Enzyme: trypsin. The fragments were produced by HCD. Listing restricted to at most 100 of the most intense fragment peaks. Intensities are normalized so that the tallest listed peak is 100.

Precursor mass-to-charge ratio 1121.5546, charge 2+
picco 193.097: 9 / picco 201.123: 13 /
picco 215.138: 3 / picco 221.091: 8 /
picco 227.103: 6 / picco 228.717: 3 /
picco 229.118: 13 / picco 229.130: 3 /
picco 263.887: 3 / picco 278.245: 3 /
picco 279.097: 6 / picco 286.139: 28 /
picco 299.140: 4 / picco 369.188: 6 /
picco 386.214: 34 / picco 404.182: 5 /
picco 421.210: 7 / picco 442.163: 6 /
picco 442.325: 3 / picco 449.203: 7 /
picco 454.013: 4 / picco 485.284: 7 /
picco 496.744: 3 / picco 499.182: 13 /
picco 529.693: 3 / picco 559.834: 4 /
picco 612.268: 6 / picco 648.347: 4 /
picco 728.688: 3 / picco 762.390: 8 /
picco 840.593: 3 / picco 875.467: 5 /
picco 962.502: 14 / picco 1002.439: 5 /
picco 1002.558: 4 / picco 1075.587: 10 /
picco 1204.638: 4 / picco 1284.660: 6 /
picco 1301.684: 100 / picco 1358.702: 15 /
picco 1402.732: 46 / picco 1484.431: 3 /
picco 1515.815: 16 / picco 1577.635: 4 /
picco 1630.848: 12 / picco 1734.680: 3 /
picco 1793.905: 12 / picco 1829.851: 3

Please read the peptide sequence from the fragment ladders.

Precursor m/z 1121.5546 at 2+ works out to 2241.095 Da neutral mass.

y ladder, read from the C-terminal end, beginning with water plus a proton (19.018):
y? 386.214: +367.196 = a gap of unknown composition
y? 485.284: +99.070 = V
y? 648.347: +163.063 = Y
y? 762.390: +114.043 = N
y? 875.467: +113.077 = L/I
y? 962.502: +87.035 = S
y? 1075.587: +113.085 = L/I
y? 1204.638: +129.051 = E
y? 1301.684: +97.046 = P
y? 1402.732: +101.048 = T
y? 1515.815: +113.083 = L/I
y? 1630.848: +115.033 = D
y? 1793.905: +163.057 = Y
The whole peptide (MH+) lies 448.20 above the last y ion, matching a gap of unknown composition

b series, N-terminal residue first, counted from a proton (1.007):
b2 229.118: +228.111 = maybe D + L/I, or E + V, or M + P; order not shown
b3 286.139: +57.021 = G
b4 449.203: +163.064 = Y
b5 612.268: +163.065 = Y

From these steps alone: [228.111 Da]GYYDLTPELSLNYV[367.196 Da]. Any L could be I.

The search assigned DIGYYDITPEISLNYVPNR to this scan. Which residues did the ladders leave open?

228.111 = DI (calculated 228.111)
367.196 = PNR (calculated 367.197)
The whole peptide comes to 2241.095 Da, against 2241.095 measured.

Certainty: confident
Assigned peaks:
internal-GY-CO	193.097
a2	201.123
internal-IT	215.138
internal-GY	221.091
internal-PE	227.103
b2	229.118
internal-YD	279.097
b3	286.139
y3-NH3	369.188
y3	386.214
a4	421.210
internal-YYD	442.163
b4	449.203
y4	485.284
internal-GYYD	499.182
b5	612.268
y5	648.347
y6	762.390
y7	875.467
y8	962.502
y9	1075.587
y10	1204.638
y11-NH3	1284.660
y11	1301.684
y12	1402.732
y13	1515.815
y14	1630.848
y15	1793.905